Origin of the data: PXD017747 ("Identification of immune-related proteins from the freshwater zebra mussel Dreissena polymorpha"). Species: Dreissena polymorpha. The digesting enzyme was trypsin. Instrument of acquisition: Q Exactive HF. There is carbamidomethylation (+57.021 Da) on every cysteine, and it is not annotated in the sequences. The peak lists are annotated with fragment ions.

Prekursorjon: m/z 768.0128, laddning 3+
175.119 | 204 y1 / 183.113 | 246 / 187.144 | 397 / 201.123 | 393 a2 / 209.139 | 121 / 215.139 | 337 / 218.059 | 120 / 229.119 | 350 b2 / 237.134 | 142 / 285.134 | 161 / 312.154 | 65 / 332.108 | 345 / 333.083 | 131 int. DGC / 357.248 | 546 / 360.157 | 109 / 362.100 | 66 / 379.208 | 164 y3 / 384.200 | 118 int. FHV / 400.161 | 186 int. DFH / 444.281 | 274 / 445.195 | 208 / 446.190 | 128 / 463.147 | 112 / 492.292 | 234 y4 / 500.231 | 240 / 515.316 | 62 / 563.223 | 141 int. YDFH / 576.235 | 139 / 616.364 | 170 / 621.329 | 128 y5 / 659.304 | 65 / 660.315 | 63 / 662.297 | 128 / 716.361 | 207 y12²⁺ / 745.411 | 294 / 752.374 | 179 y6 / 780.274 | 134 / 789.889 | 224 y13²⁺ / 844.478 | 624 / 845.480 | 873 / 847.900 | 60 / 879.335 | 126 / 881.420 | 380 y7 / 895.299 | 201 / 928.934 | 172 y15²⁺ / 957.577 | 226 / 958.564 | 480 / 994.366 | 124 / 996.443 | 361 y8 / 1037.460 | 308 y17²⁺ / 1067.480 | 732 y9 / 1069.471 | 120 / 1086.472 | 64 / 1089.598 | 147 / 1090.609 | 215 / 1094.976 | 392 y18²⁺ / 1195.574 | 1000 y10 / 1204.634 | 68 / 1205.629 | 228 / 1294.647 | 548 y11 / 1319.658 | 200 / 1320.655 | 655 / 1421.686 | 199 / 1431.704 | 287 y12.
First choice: IDGCYDFHVKADEMELGFR (confidence 0.99)
Modifications: only the fixed ones
Formula: C101H148N26O32S2
Calculated mass: 2301.0194 Da
Precursor error: -1.2 ppm
Intensity explained: 42%
Bonds covered: 15 of 18
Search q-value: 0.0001
From protein: Alpha-2-macroglobulin (DPMN_107739, A0A9D4K7I7)
Residues: 317-335
Precursor neutral mass: 2301.017 Da
Residues whose order the peaks leave open: G3-C4, Y5-D6, G17-F18
Likely also present: LTDDMIVETASPLK/2 at m/z 766.90, with b2 215.139, y3 357.248, y4 444.281, b4 445.195, y5 515.316, b5 576.235, y6 616.364, y7 745.411, y8 844.478